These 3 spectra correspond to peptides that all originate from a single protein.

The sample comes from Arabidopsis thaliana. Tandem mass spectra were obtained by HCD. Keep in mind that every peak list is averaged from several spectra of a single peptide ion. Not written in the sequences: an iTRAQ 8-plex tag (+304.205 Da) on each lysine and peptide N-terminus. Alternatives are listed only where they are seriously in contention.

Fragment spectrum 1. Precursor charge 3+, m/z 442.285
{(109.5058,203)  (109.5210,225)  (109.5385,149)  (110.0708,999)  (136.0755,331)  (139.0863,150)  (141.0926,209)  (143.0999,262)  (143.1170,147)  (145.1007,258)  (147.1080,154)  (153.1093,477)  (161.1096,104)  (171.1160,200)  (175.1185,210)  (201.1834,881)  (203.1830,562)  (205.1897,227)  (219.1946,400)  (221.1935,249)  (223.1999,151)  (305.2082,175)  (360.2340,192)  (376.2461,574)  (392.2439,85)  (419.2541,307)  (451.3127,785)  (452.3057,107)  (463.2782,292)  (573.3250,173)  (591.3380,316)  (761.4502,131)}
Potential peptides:
  ASQLGLK [99%]
Matched peaks: 451.31 is y1+; 376.25 is b1+; 463.28 is b2+; 591.34 is b3+; 761.45 is b5+; 573.33 is b3-H2O+; 305.21 is cleaved tag

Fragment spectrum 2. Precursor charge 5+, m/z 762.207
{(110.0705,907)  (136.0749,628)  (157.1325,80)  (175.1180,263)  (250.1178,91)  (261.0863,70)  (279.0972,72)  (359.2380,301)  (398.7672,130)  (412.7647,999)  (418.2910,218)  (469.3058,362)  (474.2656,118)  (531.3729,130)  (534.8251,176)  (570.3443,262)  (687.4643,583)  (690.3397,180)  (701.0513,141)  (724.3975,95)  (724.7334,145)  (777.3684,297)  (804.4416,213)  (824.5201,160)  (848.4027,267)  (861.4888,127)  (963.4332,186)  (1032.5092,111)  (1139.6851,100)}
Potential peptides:
  ILGVHIMAPNAGELIHEAVLAINYDASSEDIAR [99%]
Matched peaks: 175.12 is y1+; 359.24 is y3+; 474.27 is y4+; 690.34 is y6+; 777.37 is y7+; 848.40 is y8+; 963.43 is y9+; 418.29 is b1+; 531.37 is b2+; 687.46 is b4+; 824.52 is b5+; 412.76 is b5++; 469.31 is b6++; 534.83 is b7++; 1139.69 is b8+; 570.34 is b8++; 804.44 is b13++; 724.40 is b18+++; 279.10 is int YD; 110.07 is immonium H; 136.07 is immonium Y; 724.73 is b18+++ 13C

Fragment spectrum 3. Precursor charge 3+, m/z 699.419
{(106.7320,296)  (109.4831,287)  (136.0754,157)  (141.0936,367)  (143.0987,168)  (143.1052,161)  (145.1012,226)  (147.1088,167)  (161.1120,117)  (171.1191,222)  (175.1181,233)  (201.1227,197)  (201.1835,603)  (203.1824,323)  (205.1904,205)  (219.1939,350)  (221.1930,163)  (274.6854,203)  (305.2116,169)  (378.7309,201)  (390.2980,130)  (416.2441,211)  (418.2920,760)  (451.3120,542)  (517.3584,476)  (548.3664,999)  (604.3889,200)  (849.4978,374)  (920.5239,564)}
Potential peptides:
  IVSSTGALSLSEVPK [99%]
Matched peaks: 451.31 is y1+; 548.37 is y2+; 274.69 is y2++; 418.29 is b1+; 517.36 is b2+; 604.39 is b3+; 920.52 is b7+; 390.30 is a1+; 201.12 is int LS; 305.21 is cleaved tag

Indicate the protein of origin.
Dihydrolipoyl dehydrogenase 1, mitochondrial (LPD1, Q9M5K3).

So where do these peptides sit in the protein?
ASQLGLK (62-68), IVSSTGALSLSEVPK (201-215), ILGVHIMAPNAGELIHEAVLAINYDASSEDIAR (449-481).

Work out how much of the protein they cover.
Coverage: 55 of 507 residues, 11%.